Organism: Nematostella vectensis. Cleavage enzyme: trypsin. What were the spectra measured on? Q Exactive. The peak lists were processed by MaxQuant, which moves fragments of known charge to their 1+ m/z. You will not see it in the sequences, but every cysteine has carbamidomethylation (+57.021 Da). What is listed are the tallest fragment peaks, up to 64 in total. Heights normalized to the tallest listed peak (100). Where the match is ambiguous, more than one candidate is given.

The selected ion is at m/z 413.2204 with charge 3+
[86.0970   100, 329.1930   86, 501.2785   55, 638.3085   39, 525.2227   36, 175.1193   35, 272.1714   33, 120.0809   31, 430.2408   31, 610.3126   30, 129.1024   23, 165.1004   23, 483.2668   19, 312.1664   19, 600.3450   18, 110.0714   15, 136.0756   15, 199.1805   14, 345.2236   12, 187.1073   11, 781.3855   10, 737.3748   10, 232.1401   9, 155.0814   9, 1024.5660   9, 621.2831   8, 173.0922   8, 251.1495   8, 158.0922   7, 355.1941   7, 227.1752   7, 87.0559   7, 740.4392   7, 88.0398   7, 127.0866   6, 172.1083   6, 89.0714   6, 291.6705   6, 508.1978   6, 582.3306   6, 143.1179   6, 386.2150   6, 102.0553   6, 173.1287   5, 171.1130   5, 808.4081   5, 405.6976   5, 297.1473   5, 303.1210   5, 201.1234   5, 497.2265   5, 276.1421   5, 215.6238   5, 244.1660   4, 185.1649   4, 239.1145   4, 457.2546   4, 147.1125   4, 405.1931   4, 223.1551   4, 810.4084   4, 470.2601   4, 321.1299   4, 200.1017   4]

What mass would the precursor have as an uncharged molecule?
1236.639 Da; that is (m/z − 1.00728) times 3.

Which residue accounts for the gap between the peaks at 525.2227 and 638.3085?
The gap amounts to 113.0858; the matching residue is leucine or isoleucine (L/I) at residue mass 113.0841.

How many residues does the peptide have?
A total of 11 residues.

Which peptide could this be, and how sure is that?
NCHLLVATPGR
Assignment confidence: 99%
Next best: none close

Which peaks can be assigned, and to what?
L/I immonium (86.0970); a1 (87.0559); H immonium (110.0714); internal PG-CO (127.0866); internal VA-CO (143.1179); internal PG (155.0814); y1-NH3 (158.0922); y3²⁺ (165.1004); internal VA (171.1130); internal AT (173.0922); y1 (175.1193); internal LL-CO (199.1805); y4²⁺ (215.6238); internal HL-CO (223.1551); internal LL (227.1752); y2 (232.1401); internal HL (251.1495); y6-H2O²⁺ (291.6705); y3-NH3 (312.1664); y3 (329.1930); y4 (430.2408); y5-H2O (483.2668); a4 (497.2265); y5 (501.2785); b4-NH3 (508.1978); b4 (525.2227); y6-H2O (582.3306); y6 (600.3450); a5 (610.3126); b5-NH3 (621.2831); b5 (638.3085); b6 (737.3748); b7 (808.4081)

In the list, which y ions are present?
y1, y2, y3, y4, y5 and y6.

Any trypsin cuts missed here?
Zero.